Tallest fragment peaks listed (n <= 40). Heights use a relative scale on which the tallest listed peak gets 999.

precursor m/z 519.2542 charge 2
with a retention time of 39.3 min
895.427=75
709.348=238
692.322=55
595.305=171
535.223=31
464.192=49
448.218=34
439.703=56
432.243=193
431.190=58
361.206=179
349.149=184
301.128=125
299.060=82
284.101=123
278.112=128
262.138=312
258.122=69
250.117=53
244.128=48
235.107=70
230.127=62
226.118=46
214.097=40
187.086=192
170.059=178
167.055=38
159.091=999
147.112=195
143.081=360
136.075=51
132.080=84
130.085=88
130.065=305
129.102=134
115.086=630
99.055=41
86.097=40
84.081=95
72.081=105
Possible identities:
#1 AAWNYAVDK: confident, 99%
PTMs: none; Molecular formula: C48H68N12O14; From protein: 2-oxoglutarate:ferredoxin oxidoreductase, gamma subunit (forC, A0A0K2G856); Precursor neutral mass: 1036.494 Da; Residues the ladder does not order: none
Peak labels:
159.091 → W immonium
115.086 → a(2)
143.081 → b(2)
262.138 → y(2)
709.348 → y(6)
147.112 → y(1)
432.243 → y(4)
349.149 → int NYA
361.206 → y(3)
595.305 → y(5)
129.102 → y(1)-H2O
278.112 → int NY
301.128 → int WN
72.081 → V immonium
84.081 → K-NH3 immonium
130.085 → y(1)-NH3
895.427 → y(7)
235.107 → int YA
258.122 → int AW
230.127 → int AW-CO
439.703 → y(7)-NH3++
692.322 → y(6)-NH3
250.117 → int NY-CO
136.075 → Y immonium
464.192 → int WNY
244.128 → y(2)-H2O
448.218 → y(7)++
535.223 → int AWNY

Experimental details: Origin (species): Nitrospira moscoviensis. Experimental condition: run type: fraction series; strain: M-1; genome: NZ_CP011801.1; material: cells; medium: NOB mineral salts medium with nitrite; setting: membrane bioreactor, steady state; extract: soluble protein fraction, high pH reversed-phase fractionated; fraction: high pH fraction 3. The peptides result from digestion with trypsin. The instrument in this experiment was Q Exactive.